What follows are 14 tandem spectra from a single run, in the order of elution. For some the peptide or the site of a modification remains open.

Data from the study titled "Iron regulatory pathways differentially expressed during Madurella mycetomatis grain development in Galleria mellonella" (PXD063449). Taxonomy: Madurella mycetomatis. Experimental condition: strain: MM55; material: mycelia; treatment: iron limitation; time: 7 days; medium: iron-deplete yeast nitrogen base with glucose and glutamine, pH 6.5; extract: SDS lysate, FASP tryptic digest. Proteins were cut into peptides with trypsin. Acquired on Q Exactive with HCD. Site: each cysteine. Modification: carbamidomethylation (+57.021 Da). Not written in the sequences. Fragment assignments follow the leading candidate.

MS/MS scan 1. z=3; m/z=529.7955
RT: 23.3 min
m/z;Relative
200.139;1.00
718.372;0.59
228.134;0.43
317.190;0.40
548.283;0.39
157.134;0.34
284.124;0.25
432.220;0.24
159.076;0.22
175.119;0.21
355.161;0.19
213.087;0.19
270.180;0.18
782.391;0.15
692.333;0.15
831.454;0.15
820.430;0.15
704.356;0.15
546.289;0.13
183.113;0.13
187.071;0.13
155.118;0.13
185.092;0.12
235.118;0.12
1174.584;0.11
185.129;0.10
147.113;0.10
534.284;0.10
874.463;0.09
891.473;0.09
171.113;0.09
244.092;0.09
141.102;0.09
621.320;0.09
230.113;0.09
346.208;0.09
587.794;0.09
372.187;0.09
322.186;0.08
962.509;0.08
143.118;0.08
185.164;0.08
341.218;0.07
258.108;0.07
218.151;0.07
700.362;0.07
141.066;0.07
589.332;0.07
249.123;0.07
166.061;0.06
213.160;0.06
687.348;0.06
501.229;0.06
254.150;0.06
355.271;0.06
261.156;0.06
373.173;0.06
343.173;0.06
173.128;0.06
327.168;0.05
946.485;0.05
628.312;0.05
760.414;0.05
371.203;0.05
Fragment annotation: no ion series assigned
Best match: none found
Observed mass: 1586.365 Da

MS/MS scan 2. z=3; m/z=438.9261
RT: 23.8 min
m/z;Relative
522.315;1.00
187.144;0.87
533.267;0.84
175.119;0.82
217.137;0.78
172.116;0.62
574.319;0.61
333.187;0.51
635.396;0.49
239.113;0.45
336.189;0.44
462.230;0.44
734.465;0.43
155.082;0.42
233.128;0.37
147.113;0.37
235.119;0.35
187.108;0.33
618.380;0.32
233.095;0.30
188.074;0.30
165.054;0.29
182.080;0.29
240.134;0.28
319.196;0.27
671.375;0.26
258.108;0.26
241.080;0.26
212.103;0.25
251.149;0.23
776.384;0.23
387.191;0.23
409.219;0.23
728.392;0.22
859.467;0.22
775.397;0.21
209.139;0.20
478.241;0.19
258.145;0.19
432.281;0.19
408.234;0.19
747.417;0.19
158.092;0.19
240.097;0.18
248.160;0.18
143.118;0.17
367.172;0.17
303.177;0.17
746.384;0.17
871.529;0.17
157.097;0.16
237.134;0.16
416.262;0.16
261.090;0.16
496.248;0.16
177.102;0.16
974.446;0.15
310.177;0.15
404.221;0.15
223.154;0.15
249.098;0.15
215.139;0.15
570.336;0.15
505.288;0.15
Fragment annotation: 158.092 y1-NH3, 175.119 y1, 187.144 a2, 215.139 b2, 367.172 int. TQH, 408.234 y3-NH3, 505.288 y4-NH3, 522.315 y4, 635.396 y5, 734.465 y6, 871.529 y7
Best match: TLTQHVIPHIR (0.98)
Modifications: none
Elemental formula: C59H99N19O15
Monoisotopic mass: 1313.7568 Da
Error: -0.3 ppm
Observed mass: 1313.756 Da

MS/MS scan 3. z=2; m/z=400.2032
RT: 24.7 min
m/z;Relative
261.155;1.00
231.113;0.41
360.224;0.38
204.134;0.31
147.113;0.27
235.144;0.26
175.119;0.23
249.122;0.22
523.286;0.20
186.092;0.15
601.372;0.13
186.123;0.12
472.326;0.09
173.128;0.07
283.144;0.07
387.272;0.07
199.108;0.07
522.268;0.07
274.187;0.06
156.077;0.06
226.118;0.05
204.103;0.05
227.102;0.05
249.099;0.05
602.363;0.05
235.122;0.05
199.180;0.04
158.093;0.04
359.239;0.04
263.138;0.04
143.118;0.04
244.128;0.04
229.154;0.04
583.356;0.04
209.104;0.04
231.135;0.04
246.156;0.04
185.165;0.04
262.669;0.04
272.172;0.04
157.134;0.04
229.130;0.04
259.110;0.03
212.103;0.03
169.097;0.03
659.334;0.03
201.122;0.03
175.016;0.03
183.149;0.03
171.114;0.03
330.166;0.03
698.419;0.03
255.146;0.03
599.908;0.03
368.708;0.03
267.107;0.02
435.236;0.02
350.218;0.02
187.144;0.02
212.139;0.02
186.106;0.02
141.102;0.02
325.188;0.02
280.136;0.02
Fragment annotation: 147.113 y1, 186.123 y2-H2O, 204.134 y2, 235.144 int. YV-CO, 244.128 y3-NH3, 249.122 a2, 259.110 b2-H2O, 261.155 y3, 263.138 int. YV, 360.224 y4, 523.286 y5
Best match: EFYVGGK (0.90)
Modifications: none
Elemental formula: C38H54N8O11
Monoisotopic mass: 798.3912 Da
Error: +0.8 ppm
Observed mass: 798.392 Da

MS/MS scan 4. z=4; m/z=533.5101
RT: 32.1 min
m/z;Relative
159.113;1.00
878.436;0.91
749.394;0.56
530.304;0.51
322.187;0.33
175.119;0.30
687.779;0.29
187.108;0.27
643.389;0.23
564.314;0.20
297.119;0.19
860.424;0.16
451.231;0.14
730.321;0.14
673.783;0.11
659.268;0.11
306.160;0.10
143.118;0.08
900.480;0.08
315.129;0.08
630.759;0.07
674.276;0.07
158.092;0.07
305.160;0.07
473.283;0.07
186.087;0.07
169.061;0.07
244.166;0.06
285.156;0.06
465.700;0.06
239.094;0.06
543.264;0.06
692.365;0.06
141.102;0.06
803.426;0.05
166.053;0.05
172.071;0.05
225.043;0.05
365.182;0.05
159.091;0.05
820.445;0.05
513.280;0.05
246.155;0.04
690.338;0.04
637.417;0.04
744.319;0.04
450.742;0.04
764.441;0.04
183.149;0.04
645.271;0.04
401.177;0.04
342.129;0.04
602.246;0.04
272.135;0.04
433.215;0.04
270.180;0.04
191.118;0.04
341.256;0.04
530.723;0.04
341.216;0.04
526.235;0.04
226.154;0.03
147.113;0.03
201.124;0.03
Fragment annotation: no ion series assigned
Best match: no reliable match
Observed mass: 2130.011 Da

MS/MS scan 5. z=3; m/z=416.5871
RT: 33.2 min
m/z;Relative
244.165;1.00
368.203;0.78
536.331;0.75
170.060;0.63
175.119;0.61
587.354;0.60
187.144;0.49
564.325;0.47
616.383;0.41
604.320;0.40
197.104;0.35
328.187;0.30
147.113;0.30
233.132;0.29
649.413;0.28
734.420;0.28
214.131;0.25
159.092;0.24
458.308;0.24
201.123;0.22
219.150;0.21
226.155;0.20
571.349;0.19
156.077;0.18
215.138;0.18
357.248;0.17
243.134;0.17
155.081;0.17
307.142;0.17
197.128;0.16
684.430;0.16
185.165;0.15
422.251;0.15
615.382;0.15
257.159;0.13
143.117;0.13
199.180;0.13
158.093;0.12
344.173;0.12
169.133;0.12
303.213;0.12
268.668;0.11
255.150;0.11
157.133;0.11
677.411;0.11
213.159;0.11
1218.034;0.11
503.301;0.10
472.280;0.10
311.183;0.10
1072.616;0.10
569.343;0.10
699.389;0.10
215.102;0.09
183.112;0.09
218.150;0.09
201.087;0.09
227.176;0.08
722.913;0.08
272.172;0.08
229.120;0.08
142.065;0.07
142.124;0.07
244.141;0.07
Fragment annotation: 147.113 y1, 187.144 a2, 197.128 b2-H2O, 215.138 b2, 226.155 y2-H2O, 244.165 y2, 571.349 b5
Best match: TIRSLKAYAPK (0.35)
Observed mass: 1246.739 Da

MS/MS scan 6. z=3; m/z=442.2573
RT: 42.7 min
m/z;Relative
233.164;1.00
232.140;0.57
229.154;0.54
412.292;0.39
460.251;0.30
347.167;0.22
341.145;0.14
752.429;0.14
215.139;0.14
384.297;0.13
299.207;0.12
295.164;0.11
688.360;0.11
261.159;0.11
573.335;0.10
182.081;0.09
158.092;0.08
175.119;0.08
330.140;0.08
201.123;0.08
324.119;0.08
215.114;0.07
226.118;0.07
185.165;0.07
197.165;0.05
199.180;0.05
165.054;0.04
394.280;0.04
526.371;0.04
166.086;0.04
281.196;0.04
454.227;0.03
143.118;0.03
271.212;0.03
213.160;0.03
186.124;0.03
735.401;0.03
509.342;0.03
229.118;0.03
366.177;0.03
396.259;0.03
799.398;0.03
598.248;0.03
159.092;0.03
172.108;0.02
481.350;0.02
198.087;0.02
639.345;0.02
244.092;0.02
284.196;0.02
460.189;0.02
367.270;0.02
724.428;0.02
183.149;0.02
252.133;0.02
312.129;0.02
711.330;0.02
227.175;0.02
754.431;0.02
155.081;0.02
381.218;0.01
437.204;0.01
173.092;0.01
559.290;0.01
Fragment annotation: no ion series assigned
Best match: unidentified
Observed mass: 1323.750 Da

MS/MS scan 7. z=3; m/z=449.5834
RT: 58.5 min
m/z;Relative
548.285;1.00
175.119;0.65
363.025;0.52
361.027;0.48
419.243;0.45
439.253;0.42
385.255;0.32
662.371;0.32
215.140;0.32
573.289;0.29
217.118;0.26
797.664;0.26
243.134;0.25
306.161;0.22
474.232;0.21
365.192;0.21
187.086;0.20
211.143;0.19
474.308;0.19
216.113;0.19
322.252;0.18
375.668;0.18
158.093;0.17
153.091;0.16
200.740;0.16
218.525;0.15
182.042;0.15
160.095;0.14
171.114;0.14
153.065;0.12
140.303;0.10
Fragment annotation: 158.093 y1-NH3, 175.119 y1, 306.161 y2, 419.243 y3, 548.285 y4, 573.289 b5
Best match: KTVDEILELMR (0.95)
Modifications: none
Elemental formula: C58H103N15O19S
Monoisotopic mass: 1345.7275 Da
Error: +0.6 ppm
Observed mass: 1345.728 Da

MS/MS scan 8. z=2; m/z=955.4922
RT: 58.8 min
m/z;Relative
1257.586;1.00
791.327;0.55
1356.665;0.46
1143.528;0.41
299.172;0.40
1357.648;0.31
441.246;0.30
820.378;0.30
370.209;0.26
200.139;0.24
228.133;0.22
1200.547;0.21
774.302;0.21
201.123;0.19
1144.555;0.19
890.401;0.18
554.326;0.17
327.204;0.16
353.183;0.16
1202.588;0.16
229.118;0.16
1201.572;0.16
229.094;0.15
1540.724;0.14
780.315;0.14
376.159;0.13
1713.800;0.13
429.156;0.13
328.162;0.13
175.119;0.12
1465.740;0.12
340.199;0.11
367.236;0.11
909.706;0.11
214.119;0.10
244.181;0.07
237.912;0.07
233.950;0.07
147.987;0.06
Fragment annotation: no ion series assigned
Best match: no reliable match
Observed mass: 1908.970 Da

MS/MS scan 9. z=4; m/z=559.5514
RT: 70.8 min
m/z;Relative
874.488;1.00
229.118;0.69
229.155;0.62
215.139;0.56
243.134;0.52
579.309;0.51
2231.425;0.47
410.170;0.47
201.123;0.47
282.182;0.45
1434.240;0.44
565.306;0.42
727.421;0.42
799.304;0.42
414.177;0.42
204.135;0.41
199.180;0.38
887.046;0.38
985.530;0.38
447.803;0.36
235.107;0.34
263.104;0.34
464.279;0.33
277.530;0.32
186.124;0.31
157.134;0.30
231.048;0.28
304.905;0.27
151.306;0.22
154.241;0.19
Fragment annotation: 186.124 y2-H2O, 204.135 y2, 414.177 b3, 464.279 y4, 579.309 y5
Best match: FEHVTLREPSTVIFDFLGK (0.60)
Observed mass: 2234.176 Da

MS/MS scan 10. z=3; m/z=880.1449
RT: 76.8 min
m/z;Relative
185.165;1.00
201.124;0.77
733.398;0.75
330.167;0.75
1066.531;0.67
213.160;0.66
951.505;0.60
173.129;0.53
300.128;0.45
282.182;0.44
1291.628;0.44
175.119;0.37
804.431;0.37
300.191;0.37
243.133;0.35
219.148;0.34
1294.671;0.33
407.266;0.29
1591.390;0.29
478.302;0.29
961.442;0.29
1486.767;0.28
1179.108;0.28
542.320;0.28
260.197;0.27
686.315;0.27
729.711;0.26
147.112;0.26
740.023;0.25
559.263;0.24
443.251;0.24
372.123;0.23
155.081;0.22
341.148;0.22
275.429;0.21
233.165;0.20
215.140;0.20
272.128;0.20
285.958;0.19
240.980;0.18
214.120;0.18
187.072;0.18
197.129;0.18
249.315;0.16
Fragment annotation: 147.112 y1, 185.165 a2, 213.160 b2, 260.197 y2, 282.182 b3-H2O, 300.128 int. NNA, 300.191 b3, 330.167 int. SLE, 407.266 y3, 443.251 int. SLEI, 478.302 y4, 542.320 b5, 1486.767 y14
Best match: LVSLEIVNNAVHSQNLDGGSLAFLK (0.90)
Modifications: none
Elemental formula: C117H192N32O37
Monoisotopic mass: 2637.4126 Da
Error: +0.1 ppm
Observed mass: 2637.413 Da

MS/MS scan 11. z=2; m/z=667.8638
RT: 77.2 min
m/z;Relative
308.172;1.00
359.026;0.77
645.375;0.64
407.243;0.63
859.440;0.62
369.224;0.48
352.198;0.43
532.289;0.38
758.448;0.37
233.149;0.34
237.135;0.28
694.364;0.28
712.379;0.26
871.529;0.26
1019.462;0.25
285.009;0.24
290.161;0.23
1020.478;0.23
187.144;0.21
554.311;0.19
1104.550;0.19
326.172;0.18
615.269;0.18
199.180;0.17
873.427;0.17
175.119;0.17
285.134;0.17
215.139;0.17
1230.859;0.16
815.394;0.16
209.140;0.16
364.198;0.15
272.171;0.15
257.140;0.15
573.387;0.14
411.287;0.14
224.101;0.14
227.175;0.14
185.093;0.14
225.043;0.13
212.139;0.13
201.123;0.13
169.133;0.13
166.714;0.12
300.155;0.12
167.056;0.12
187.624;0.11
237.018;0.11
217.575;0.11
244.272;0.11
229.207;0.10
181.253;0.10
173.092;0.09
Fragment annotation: no ion series assigned
Best match: unidentified
Observed mass: 1333.713 Da

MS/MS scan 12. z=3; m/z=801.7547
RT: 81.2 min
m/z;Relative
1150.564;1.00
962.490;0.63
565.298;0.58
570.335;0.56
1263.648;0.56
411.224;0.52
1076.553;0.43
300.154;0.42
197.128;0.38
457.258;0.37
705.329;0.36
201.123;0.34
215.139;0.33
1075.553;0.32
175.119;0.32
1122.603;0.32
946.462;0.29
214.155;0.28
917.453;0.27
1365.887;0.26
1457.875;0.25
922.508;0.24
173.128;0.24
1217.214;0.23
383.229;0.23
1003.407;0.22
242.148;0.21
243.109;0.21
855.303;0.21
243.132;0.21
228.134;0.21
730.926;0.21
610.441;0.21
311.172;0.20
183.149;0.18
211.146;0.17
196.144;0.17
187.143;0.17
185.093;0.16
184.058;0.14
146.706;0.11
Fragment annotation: 175.119 y1, 214.155 a2, 242.148 b2, 243.109 int. GAN, 300.154 int. LEG, 705.329 y5, 946.462 y7, 1122.603 b11-H2O, 1150.564 y9, 1263.648 y10
Best match: QLLEGMLGANLIGFQIHEYTR (0.90)
Modifications: none
Elemental formula: C108H171N29O31S
Monoisotopic mass: 2402.2417 Da
Error: +0.3 ppm
Observed mass: 2402.242 Da

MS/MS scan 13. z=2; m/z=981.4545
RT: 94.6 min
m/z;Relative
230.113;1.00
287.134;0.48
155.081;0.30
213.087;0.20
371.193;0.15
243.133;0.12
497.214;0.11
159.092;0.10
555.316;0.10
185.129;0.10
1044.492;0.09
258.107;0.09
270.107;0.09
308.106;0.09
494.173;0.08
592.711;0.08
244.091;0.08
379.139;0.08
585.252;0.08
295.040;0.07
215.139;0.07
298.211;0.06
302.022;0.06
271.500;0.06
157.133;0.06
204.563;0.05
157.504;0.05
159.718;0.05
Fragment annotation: no ion series assigned
Best match: no reliable match
Observed mass: 1960.894 Da

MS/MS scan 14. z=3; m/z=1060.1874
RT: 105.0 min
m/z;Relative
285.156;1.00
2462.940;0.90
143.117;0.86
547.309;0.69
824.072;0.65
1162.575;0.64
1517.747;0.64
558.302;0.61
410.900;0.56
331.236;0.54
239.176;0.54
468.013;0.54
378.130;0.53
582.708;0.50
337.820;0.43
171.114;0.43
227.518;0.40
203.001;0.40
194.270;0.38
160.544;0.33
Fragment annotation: 143.117 a2, 171.114 b2, 285.156 b4, 331.236 y3, 378.130 int. FDD, 547.309 y5
Best match: GIGGIFFDDLDETVSDKENTFAFITDALK (0.60)
Observed mass: 3177.540 Da